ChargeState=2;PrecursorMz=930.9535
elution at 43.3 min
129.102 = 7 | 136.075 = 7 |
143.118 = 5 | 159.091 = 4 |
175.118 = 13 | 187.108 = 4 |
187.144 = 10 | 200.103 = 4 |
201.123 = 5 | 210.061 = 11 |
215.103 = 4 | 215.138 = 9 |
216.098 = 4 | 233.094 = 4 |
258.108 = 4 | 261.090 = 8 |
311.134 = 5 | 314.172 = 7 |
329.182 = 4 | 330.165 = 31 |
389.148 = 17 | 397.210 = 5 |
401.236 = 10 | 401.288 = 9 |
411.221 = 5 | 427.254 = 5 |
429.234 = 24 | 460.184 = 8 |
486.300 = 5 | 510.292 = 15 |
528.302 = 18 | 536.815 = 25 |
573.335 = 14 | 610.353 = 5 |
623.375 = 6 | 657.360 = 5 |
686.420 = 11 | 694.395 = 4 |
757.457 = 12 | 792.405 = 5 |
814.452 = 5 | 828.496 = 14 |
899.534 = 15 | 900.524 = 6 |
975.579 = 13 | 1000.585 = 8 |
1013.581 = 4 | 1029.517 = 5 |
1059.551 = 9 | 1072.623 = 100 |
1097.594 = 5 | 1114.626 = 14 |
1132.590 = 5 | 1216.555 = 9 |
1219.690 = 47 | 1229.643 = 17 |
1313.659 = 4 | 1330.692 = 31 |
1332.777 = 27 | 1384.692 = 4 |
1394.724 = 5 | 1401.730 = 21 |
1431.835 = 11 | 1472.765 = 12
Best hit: MEQAATDNTAAALGDLLR
P(correct): 90%
Error: -6.6 ppm | Explained intensity: 33% | Bond coverage: 14 of 17 | From protein: HEAT repeat-containing protein (TGGT1_229180, S7V226) | Location: 1104-1121 | Protein's organism: Toxoplasma gondii | Measured neutral mass: 1859.892 Da
Labelled peaks: y13 = 1330.692 | y14 = 1401.730 | b3 = 389.148 | y12 = 1229.643 | y9 = 899.534 | y8 = 828.496 | y11 = 1114.626 | y5 = 573.335 | y1 = 175.118 | y7 = 757.457 | y15 = 1472.765 | y6 = 686.420 | y3 = 401.288 | y10 = 1000.585 | b4 = 460.184 | b2 = 261.090 | y16-NH3^2 = 792.405 | y11-NH3 = 1097.594 | a2 = 233.094 | y13-NH3 = 1313.659 | y14-NH3 = 1384.692
Likely interfering peptide: TIDVVIFPPALHAPLTR, 2+, precursor 930.54. Ions: b2 = 215.138 | b3 = 330.165 | b4 = 429.234 | y4 = 486.300 | b5 = 528.302 | y6 = 694.395 | y9 = 975.579 | y10 = 1072.623 | y11 = 1219.690 | y12 = 1332.777

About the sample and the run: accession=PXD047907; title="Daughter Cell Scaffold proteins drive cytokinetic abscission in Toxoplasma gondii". The sample was sourced from Toxoplasma gondii GT1. Experimental condition: material: tachyzoites. The protein sample was treated with trypsin for digestion. Measured on Q Exactive.